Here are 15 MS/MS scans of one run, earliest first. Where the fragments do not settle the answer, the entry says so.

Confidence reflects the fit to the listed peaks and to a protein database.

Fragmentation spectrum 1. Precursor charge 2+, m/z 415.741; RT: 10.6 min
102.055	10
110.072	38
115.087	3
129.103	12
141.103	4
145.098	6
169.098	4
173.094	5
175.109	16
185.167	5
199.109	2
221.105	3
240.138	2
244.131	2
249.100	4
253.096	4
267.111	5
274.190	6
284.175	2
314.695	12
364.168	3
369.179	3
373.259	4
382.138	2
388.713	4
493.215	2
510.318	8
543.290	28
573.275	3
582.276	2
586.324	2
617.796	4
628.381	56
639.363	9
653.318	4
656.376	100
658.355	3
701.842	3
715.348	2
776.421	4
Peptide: LRESGIVG
Confidence in the match: 75%
Close rivals: anything else (confidence 25%)
Measured neutral mass: 829.467 Da
Fragment matches:
- imm. E, 102.055
- y2, 175.109
- b5, 543.290
- a6, 628.381
- b6, 656.376

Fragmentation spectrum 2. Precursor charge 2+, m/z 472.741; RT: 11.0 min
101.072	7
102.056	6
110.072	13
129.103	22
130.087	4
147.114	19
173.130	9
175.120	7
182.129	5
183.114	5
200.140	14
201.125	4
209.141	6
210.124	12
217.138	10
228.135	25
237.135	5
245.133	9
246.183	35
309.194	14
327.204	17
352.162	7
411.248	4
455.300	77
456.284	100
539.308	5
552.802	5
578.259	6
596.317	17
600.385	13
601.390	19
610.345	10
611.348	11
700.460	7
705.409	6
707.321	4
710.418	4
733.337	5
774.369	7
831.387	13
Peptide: LGGGGWQNR
Confidence in the match: 90%
Close rivals: -
Matched intensity: 15%
Cleavages seen: 4 of 8
Protein's organism: Acididesulfobacillus acetoxydans
Measured neutral mass: 943.467 Da
Residues the ladder does not order: G4-N8
Fragment matches:
- imm. Q, 101.072
- y1, 175.120
- a3, 200.140
- b3-H2O, 210.124
- b3, 228.135
- y7, 774.369
- y8, 831.387
Further peaks fit a co-eluting peptide: HVDPEQVAQHVR [z=3] - b2 237.135, b3 352.162, y3 411.248, y4 539.308, b5 578.259, y5 610.345

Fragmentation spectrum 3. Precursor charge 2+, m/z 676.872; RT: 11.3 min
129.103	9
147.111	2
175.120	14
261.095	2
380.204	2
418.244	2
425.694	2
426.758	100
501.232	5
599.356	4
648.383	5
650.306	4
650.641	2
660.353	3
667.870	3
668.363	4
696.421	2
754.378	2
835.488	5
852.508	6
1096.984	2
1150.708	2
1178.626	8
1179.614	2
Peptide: IGSQDPRPVLDR
Confidence in the match: 90%
Close rivals: -
Matched intensity: 80%
Cleavages seen: 3 of 11
Protein's organism: Acididesulfobacillus acetoxydans
Measured neutral mass: 1351.729 Da
Residues the ladder does not order: I1-D5, P6-R7, P8-D11
Fragment matches:
- y1, 175.120
- y7-NH3 2+, 418.244
- y7 2+, 426.758
- b5, 501.232
- y5, 599.356
- prec-H2O 2+, 667.870
- prec-NH3 2+, 668.363
- b7, 754.378
- y7-NH3, 835.488
- y7, 852.508
- b11, 1178.626

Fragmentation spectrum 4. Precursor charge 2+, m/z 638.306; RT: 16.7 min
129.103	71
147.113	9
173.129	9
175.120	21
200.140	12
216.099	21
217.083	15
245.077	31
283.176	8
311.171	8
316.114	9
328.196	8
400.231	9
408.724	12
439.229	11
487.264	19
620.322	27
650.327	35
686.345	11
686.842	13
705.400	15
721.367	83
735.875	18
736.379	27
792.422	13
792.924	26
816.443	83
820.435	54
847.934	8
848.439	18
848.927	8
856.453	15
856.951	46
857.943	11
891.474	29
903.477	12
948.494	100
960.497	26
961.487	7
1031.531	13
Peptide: DEAGSPVSMVQR
Confidence in the match: 99%
Close rivals: -
Matched intensity: 28%
Cleavages seen: 6 of 11
Protein's organism: Acididesulfobacillus acetoxydans
Measured neutral mass: 1274.597 Da
Residues the ladder does not order: D1-E2, P6-V7, S8-Q11
Fragment matches:
- y1, 175.120
- AGS internal, 216.099
- a2, 217.083
- b2, 245.077
- b3, 316.114
- y7 2+, 408.724
- y5, 620.322
- y7, 816.443
- y8, 903.477
- y9, 960.497
- y10, 1031.531

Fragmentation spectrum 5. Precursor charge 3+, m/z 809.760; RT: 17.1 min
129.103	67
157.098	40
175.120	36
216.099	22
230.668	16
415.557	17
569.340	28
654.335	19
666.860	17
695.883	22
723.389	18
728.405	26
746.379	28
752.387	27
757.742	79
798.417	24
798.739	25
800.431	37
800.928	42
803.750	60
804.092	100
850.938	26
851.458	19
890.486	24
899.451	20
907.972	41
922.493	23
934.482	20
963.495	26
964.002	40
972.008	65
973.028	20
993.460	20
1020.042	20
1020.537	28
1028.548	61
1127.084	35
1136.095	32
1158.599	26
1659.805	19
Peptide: GVSQLQNTYSPDRVKYPYRR
Confidence in the match: 90%
Close rivals: -
Matched intensity: 55%
Cleavages seen: 7 of 19
Protein's organism: Acididesulfobacillus acetoxydans
Measured neutral mass: 2426.258 Da
Residues the ladder does not order: G1-V2, S3-Q4, N7-T8, Y9-D12, R13-R19
Fragment matches:
- a2, 129.103
- b2, 157.098
- y1, 175.120
- SQ internal, 216.099
- y8 2+, 569.340
- y12 2+, 800.431
- y12 2+ 13C, 800.928
- prec-NH3 3+, 804.092
- y14 2+, 907.972
- y15-NH3 2+, 963.495
- y15-NH3 2+ 13C, 964.002
- y15 2+, 972.008
- y16-NH3 2+, 1020.042
- y16-NH3 2+ 13C, 1020.537
- y16 2+, 1028.548
- b19 2+, 1127.084
- y18 2+, 1136.095

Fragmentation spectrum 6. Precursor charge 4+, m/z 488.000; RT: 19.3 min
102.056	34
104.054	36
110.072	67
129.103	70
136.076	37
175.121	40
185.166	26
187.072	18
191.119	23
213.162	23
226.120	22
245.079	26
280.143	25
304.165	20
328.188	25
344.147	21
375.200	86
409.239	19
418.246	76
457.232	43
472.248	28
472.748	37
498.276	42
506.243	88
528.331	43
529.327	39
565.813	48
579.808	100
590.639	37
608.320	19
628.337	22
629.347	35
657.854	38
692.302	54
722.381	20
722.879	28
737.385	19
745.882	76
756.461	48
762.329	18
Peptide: RLEKHPYAYVGEMAER
Confidence in the match: 99%
Close rivals: -
Matched intensity: 49%
Cleavages seen: 8 of 15
Protein's organism: Acididesulfobacillus acetoxydans
Measured neutral mass: 1947.971 Da
Residues the ladder does not order: R1-A8
Fragment matches:
- imm. E, 102.056
- imm. M, 104.054
- imm. H, 110.072
- imm. Y, 136.076
- y1, 175.121
- GE internal, 187.072
- b3-H2O 2+, 191.119
- y2, 304.165
- y3, 375.200
- b8 2+, 498.276
- y4, 506.243
- b9 2+, 579.808
- b10 2+, 629.347
- b11 2+, 657.854
- y6, 692.302
- b12 2+, 722.381
- b12 2+ 13C, 722.879

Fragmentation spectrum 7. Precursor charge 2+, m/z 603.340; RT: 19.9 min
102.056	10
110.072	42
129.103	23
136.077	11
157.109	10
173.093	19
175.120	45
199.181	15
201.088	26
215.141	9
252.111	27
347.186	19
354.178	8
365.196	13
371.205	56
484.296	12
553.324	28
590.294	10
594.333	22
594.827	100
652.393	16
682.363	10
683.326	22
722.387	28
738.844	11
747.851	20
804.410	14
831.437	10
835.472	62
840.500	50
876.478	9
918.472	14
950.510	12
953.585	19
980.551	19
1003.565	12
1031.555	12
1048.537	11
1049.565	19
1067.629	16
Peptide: RVDIPSYSLR
Confidence in the match: 99%
Close rivals: -
Matched intensity: 46%
Cleavages seen: 6 of 9
Protein's organism: Acididesulfobacillus acetoxydans
Measured neutral mass: 1204.665 Da
Residues the ladder does not order: V2-D3, P5-Y7
Fragment matches:
- imm. Y, 136.077
- y1-H2O, 157.109
- y1, 175.120
- b3-NH3, 354.178
- b3, 371.205
- prec-H2O 2+, 594.333
- prec-NH3 2+, 594.827
- y6, 722.387
- b7, 831.437
- y7, 835.472
- b8, 918.472
- a9, 1003.565
- b9, 1031.555
- y9, 1049.565
Further peaks fit a co-eluting peptide: AEIEGEMGDSHVGLHAR [z=3] - b2 201.088, y5 553.324, y6 652.393, y8 876.478, y10 1048.537

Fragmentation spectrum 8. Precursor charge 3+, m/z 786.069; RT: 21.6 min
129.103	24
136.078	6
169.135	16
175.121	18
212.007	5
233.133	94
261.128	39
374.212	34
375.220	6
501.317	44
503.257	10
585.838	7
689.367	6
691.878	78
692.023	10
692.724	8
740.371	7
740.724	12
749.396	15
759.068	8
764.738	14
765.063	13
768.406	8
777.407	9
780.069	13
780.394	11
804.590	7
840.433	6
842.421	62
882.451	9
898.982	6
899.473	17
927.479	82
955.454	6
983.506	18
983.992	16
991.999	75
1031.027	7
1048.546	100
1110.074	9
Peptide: M[+15.9949]ILEGIGEDPDREGLVDTPKR
Confidence in the match: 90%
Close rivals: -
Matched intensity: 74%
Cleavages seen: 9 of 20
Protein's organism: Acididesulfobacillus acetoxydans
Measured neutral mass: 2355.185 Da
Residues the ladder does not order: M1-I2, G5-I6, G7-E8, P10-D11, R12-D17, T18-K20
Fragment matches:
- y1, 175.121
- a2, 233.133
- b2, 261.128
- b3, 374.212
- y4, 501.317
- b4, 503.257
- y10 2+, 585.838
- y12 2+, 691.878
- y13 2+, 749.396
- prec-CH4SO 3+, 764.738
- prec-H2O 3+, 780.069
- prec-NH3 3+, 780.394
- y15 2+, 842.421
- y17 2+, 927.479
- y18 2+, 991.999
- y19 2+, 1048.546

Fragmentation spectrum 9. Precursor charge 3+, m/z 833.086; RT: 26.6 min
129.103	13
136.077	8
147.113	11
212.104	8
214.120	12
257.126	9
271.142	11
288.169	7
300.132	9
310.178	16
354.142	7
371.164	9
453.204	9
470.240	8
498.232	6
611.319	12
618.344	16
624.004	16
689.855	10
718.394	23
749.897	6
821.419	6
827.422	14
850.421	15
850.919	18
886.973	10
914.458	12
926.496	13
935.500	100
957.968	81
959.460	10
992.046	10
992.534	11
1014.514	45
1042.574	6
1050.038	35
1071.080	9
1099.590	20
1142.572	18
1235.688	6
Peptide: VNGQAISQSDFDQRVAASEALYK
Confidence in the match: 90%
Close rivals: -
Matched intensity: 53%
Cleavages seen: 10 of 22
Measured neutral mass: 2496.236 Da
Residues the ladder does not order: V1-N2, S9-D12, Q13-L21
Fragment matches:
- y1-H2O, 129.103
- imm. Y, 136.077
- y1, 147.113
- b2, 214.120
- GQA internal, 257.126
- b3, 271.142
- NGQ internal, 300.132
- y2, 310.178
- b5, 470.240
- y11 2+, 618.344
- prec-NH3 3+, 827.422
- y15 2+, 850.421
- y15 2+ 13C, 850.919
- y16 2+, 914.458
- y17 2+, 957.968
- y18 2+, 1014.514
- y19 2+, 1050.038
- y21 2+, 1142.572
- y11, 1235.688

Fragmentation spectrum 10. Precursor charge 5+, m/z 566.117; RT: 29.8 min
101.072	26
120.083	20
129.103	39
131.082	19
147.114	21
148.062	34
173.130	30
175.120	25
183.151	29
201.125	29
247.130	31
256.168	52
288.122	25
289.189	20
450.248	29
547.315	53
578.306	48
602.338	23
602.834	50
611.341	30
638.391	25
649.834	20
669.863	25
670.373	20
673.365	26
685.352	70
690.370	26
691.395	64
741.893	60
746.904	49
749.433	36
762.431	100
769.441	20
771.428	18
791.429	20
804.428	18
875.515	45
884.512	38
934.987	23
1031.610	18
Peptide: ADHAQKIDKAIFPGIQGGPLMHVIAAK
Confidence in the match: 90%
Close rivals: -
Matched intensity: 39%
Cleavages seen: 8 of 26
Protein's organism: Acididesulfobacillus acetoxydans
Measured neutral mass: 2825.549 Da
Residues the ladder does not order: A1-F12, P13-G14, G17-L20, H22-I24
Fragment matches:
- imm. Q, 101.072
- imm. F, 120.083
- y1-H2O, 129.103
- y1, 147.114
- y2-NH3, 201.125
- IAA internal, 256.168
- y3, 289.189
- y11 2+, 547.315
- y12-NH3 2+, 602.834
- y12 2+, 611.341
- y6, 638.391
- b12 2+, 669.863
- PLMHVI internal, 691.395
- b14 2+, 746.904
- y7, 769.441

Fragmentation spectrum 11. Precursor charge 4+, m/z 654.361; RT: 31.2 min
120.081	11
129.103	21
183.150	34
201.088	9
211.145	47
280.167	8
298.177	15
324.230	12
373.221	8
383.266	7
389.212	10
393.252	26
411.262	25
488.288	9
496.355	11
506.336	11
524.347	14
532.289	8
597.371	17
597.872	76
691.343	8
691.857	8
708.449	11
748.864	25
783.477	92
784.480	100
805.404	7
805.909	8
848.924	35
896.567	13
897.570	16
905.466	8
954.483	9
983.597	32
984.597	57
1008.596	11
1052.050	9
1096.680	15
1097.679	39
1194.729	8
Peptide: VNGLKPVPLSLDNYFLAREDTPR
Confidence in the match: 90%
Close rivals: -
Matched intensity: 15%
Cleavages seen: 8 of 22
Protein's organism: Acididesulfobacillus acetoxydans
Measured neutral mass: 2613.415 Da
Residues the ladder does not order: V1-K5, P6-V7, N13-D20, T21-R23
Fragment matches:
- imm. F, 120.081
- y3, 373.221
- y11 2+, 691.343
- b7, 708.449
- y12 2+, 748.864
- y13 2+, 805.404
- y13 2+ 13C, 805.909
- y14 2+, 848.924
- y15 2+, 905.466
- y18 2+, 1052.050

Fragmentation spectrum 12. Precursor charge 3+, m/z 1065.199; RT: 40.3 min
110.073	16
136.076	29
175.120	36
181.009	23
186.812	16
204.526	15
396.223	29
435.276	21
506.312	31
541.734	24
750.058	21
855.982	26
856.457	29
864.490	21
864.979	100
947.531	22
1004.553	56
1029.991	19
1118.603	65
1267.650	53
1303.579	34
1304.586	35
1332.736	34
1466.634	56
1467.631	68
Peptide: LYDPEHSQADFYPGLQTLNGQEALAFIR
Confidence in the match: 90%
Close rivals: -
Matched intensity: 65%
Cleavages seen: 9 of 27
Protein's organism: Acididesulfobacillus acetoxydans
Measured neutral mass: 3192.575 Da
Residues the ladder does not order: L1-F11, P13-Q16, T17-L18, Q21-L24, F26-I27
Fragment matches:
- imm. H, 110.073
- imm. Y, 136.076
- y1, 175.120
- y3, 435.276
- y4, 506.312
- y16-NH3 2+, 855.982
- y16 2+, 864.490
- y8, 947.531
- y9, 1004.553
- b18-NH3 2+, 1029.991
- y10, 1118.603
- b11, 1303.579
- b11 13C, 1304.586
- y12, 1332.736
- b12, 1466.634
- b12 13C, 1467.631

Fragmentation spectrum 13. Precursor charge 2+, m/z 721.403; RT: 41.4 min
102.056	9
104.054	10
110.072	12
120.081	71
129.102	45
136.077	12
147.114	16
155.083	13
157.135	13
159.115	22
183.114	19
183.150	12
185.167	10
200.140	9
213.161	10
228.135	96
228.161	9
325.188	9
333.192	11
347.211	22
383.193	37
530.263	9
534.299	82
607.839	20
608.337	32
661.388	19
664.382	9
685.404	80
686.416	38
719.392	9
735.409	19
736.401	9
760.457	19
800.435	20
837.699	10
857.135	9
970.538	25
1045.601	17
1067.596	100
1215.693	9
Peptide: AGVFPGIDPLAAWK
Confidence in the match: 99%
Close rivals: -
Matched intensity: 63%
Cleavages seen: 7 of 13
Protein's organism: Acididesulfobacillus acetoxydans
Measured neutral mass: 1440.791 Da
Residues the ladder does not order: A1-V3, G6-I7, P9-A12
Fragment matches:
- imm. F, 120.081
- y1-H2O, 129.102
- y1, 147.114
- PG internal, 155.083
- a3, 200.140
- b3, 228.135
- y2, 333.192
- PGID internal, 383.193
- y10 2+, 534.299
- y11 2+, 607.839
- y6, 685.404
- y7, 800.435
- y9, 970.538
- y10, 1067.596

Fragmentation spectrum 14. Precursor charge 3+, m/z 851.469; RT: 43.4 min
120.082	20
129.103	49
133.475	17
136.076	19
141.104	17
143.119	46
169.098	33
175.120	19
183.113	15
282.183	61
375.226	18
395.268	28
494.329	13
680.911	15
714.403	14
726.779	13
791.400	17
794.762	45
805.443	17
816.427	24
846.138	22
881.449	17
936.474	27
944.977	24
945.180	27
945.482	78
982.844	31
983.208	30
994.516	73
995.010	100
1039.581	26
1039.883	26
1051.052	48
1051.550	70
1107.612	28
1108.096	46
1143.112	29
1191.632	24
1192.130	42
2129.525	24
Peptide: GIPALIVQEVFDSAGRGQPEIVEK
Confidence in the match: 90%
Close rivals: -
Matched intensity: 60%
Cleavages seen: 9 of 23
Protein's organism: Acididesulfobacillus acetoxydans
Measured neutral mass: 2551.385 Da
Residues the ladder does not order: G1-I2, Q8-E9, V10-Q18, P19-I21, V22-K24
Fragment matches:
- imm. F, 120.082
- y1-H2O, 129.103
- a2, 143.119
- IPA internal, 282.183
- y3, 375.226
- IPAL internal, 395.268
- y6, 714.403
- y22 3+, 794.762
- y15 2+, 816.427
- y17-NH3 2+, 936.474
- y17 2+, 944.977
- y18 2+, 994.516
- y18 2+ 13C, 995.010
- y19 2+, 1051.052
- y19 2+ 13C, 1051.550
- y20 2+, 1107.612
- y21 2+, 1143.112
- y22 2+, 1191.632
- y22 2+ 13C, 1192.130

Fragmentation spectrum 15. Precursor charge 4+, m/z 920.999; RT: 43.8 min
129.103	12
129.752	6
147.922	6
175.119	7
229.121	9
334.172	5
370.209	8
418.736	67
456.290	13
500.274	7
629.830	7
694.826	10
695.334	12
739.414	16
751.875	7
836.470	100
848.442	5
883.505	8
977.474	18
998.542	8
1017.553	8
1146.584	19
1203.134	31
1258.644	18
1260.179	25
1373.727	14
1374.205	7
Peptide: TPDGQHLEVPADQIITYGKDLLIVEVPPADIPAR
Confidence in the match: 90%
Close rivals: -
Matched intensity: 77%
Cleavages seen: 9 of 33
Protein's organism: Acididesulfobacillus acetoxydans
Measured neutral mass: 3679.967 Da
Residues the ladder does not order: T1-V9, P10-Q13, I14-L21, I23-E25, P28-D30, I31-A33
Fragment matches:
- y1, 175.119
- EV internal, 229.121
- y7 2+, 370.209
- y8 2+, 418.736
- y4, 456.290
- b13 2+, 694.826
- b13 2+ 13C, 695.334
- y7, 739.414
- y8, 836.470
- b9, 977.474
- b21 2+, 1146.584
- b22 2+, 1203.134
- y23-NH3 2+, 1260.179
- b25 2+, 1373.727

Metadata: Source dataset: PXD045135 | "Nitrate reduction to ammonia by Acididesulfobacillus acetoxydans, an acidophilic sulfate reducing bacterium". Taxonomy: Acididesulfobacillus acetoxydans. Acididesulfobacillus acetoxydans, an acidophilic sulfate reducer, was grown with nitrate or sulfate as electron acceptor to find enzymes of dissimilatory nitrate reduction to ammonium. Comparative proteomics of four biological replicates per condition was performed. Experimental condition: strain: DSM 29876; material: cells; medium: anoxic basal medium with glycerol and yeast extract; time: mid-exponential phase; treatment: nitrate as electron acceptor (20 mM nitrate). Proteins were subjected to digestion with trypsin. The fragmentation method was HCD, and the measurements were made on Orbitrap Exploris 480.